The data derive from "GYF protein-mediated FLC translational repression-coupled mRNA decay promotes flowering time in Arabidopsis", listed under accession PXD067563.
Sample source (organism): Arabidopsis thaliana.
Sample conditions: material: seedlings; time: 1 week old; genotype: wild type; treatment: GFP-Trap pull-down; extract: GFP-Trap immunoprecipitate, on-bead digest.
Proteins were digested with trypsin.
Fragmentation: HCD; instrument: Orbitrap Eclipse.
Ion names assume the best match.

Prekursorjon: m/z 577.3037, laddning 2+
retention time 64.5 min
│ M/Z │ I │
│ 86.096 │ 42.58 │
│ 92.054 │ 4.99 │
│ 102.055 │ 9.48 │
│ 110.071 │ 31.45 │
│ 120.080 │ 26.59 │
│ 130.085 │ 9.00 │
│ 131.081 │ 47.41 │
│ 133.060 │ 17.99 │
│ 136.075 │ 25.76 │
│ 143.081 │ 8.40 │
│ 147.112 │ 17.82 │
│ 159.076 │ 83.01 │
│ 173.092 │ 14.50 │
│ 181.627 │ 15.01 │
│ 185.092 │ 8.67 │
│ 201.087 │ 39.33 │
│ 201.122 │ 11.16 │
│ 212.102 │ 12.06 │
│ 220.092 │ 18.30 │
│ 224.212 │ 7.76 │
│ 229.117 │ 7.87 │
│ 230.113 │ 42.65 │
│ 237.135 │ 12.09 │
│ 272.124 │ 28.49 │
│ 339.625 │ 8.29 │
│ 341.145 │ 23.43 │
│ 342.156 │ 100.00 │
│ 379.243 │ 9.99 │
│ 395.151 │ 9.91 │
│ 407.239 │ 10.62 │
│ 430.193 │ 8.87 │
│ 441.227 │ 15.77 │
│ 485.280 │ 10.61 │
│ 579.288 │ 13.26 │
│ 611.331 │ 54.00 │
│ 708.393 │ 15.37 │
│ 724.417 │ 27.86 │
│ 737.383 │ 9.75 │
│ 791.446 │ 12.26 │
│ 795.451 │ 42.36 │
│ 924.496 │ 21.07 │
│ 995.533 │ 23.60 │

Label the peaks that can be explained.
86.096: L/I immonium
102.055: E immonium
110.071: H immonium
131.081: a2
143.081: int AA
159.076: b2
173.092: int AE-CO
201.087: int AE
212.102: b3-H2O
230.113: b3
237.135: int VH
272.124: int AAE
341.145: b4-H2O
342.156: y2
407.239: int GLVH
430.193: b5
441.227: y3
611.331: y5
724.417: y6
795.451: y7
924.496: y8
995.533: y9

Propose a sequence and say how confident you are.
{"SAAEALGLVHW": 0.99}

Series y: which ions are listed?
y2, y3, y5, y6, y7, y8 and y9.

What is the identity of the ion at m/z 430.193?
The peak at m/z 430.193 is assigned to b5, which represents the first 5 residues (SAAEA), charge 1+.

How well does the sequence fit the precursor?
Taking 577.3037 as the calculated m/z, the error equals +0.1 ppm.